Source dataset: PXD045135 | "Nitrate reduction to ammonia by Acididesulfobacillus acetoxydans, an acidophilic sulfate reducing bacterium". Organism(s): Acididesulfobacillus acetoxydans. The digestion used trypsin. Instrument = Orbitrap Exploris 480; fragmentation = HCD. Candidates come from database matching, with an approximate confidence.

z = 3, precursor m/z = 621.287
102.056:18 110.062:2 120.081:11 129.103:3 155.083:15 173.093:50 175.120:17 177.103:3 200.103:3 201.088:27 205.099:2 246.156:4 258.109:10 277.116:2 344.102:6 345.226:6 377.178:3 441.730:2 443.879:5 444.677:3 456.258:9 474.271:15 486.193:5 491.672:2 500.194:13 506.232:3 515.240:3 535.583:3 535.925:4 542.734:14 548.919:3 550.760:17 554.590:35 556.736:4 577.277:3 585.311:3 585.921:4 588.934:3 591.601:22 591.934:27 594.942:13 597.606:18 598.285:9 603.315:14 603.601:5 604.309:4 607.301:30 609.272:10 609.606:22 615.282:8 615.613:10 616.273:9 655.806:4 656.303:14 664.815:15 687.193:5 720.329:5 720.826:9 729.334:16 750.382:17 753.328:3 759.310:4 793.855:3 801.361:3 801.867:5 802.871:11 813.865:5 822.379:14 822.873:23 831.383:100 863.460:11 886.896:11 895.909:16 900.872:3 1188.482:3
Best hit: no confident match